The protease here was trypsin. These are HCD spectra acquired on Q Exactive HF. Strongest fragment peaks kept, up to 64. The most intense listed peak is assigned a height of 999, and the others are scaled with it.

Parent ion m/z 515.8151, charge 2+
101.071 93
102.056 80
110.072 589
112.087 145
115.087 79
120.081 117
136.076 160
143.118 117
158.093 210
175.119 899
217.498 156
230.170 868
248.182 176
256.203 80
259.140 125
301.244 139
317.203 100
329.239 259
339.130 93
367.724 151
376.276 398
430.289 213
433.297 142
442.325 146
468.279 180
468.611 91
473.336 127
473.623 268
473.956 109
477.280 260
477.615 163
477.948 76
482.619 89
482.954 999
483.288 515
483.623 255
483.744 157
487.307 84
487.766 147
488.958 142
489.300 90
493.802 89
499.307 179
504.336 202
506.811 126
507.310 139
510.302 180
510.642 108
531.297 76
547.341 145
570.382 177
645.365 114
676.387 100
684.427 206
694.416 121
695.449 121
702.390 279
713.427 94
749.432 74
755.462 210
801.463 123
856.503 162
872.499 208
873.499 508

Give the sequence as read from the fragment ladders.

At charge 2+, a precursor m/z of 515.8151 gives a neutral mass of 1029.616 Da.

Take a proton (1.007) as the start and read the b series from the N-terminus:
b1 329.239: +328.232 = V with the terminal +229.16
b2 442.325: +113.086 = L/I
b3 570.382: +128.057 = Q
b4 684.427: +114.045 = N
b5 755.462: +71.035 = A
b6 856.503: +101.041 = T
Subtracting water and the last b ion from MH+: 156.11 = R

The matching peptide is (+229.16)-VLQNATR; 1029.613 Da is its calculated mass. Note that the steps do not separate L from I.

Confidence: 0.98
Peak assignments:
- y1, 175.119
- y6, 702.390
- b1, 329.239
- b2, 442.325
- b3, 570.382
- b4, 684.427
- b5, 755.462
- b6, 856.503
- y1-NH3, 158.093
- y2-NH3, 259.140
- a1, 301.244
- parent-H2O²⁺, 506.811
- imm(Q), 101.071
- imm(R-NH3), 112.087
- whole tag, 230.170
- parent-H2O²⁺ 13C, 507.310